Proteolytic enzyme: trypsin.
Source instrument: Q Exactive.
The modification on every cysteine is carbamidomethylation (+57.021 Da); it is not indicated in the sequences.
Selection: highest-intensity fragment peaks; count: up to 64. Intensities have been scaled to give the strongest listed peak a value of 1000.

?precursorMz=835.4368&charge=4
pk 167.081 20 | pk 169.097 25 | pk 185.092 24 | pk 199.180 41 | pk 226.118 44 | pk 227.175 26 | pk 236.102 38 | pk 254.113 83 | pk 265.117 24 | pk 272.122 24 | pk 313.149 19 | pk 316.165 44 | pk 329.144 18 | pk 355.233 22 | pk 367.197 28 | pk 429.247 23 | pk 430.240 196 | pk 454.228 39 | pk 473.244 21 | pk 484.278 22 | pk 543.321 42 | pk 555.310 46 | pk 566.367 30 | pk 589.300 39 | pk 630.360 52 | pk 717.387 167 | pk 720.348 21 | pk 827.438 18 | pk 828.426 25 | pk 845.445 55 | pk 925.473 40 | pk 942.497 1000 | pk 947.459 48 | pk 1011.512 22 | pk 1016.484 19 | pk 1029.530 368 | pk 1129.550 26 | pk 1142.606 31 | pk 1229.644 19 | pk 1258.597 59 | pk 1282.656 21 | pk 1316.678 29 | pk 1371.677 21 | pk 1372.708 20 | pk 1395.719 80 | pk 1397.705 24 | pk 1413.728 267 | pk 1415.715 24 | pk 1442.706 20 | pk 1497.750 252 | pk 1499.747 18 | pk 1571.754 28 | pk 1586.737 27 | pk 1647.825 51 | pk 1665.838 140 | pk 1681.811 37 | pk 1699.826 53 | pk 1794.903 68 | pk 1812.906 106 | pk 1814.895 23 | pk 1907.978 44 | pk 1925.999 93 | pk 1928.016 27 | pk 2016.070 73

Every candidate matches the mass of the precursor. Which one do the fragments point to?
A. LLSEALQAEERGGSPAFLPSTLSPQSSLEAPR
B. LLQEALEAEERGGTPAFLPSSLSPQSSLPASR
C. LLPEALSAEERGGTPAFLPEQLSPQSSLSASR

B, LLQEALEAEERGGTPAFLPSSLSPQSSLPASR.

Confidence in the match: high
Assigned peaks:
ion	m/z
internal PS-H2O	167.081
internal PA	169.097
internal PS	185.092
a_2	199.180
internal PQ	226.118
b_2	227.175
internal PSS-H2O	254.113
internal PSS	272.122
internal SPQ	313.149
internal PAF	316.165
internal QEA	329.144
b_3	355.233
internal PAFL	429.247
y_4	430.240
b_4	484.278
y_5	543.321
b_5	555.310
y_6	630.360
y_7	717.387
y_8-H2O	827.438
y_8-NH3	828.426
y_8	845.445
y_9-NH3	925.473
y_9	942.497
y_10-H2O	1011.512
y_10	1029.530
y_11	1142.606
y_12	1229.644
b_11	1282.656
y_13	1316.678
y_14-H2O	1395.719
y_14	1413.728
b_14	1497.750
b_16-H2O	1647.825
b_16	1665.838
b_17-H2O	1794.903
b_17	1812.906
b_18-H2O	1907.978
b_18	1925.999